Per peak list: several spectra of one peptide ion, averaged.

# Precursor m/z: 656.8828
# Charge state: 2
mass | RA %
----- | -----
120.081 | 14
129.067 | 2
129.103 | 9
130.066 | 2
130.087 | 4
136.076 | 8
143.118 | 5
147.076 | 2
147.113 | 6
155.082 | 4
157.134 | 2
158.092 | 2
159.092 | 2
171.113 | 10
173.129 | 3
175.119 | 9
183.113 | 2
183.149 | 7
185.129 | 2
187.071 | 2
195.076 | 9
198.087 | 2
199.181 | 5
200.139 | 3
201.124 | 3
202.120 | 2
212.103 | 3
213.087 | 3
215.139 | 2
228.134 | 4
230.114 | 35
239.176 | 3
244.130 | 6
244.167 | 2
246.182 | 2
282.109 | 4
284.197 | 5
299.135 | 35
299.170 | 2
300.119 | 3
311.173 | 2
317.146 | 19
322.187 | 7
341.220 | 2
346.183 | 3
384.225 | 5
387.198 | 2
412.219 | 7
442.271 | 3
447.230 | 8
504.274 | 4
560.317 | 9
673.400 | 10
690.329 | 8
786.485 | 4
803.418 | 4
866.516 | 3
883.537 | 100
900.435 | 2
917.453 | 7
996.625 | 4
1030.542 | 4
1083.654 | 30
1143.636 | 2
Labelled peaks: y(1) +R (175.119), y(4) +GGG (346.183), y(5) +T (447.230), y(6) +I (560.317), y(7) +L (673.400), y(8) +I (786.485), y(9) +P (883.537), y(9)^2 (442.271), y(10) +L (996.625), y(11) +S (1083.654), b(2) +TQ (230.114), b(3) +S (317.146), y(1)-NH3 (158.092), b(2)-H2O (212.103), b(2)-NH3 (213.087), b(3)-H2O (299.135), b(3)-NH3 (300.119), b(4)-H2O (412.219), a(2) (202.120), internal SL-CO (173.129), internal SL-H2O (183.113), internal SL (201.124), internal IT (215.139)
Rank 1: TQSLPILITGGGR
Conf.: 0.99
Intensity explained: 63% | Bonds covered: 9 of 12 | Residues the ladder does not order: T1-Q2

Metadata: The sample material stems from Escherichia coli. Fragment ions were generated by HCD.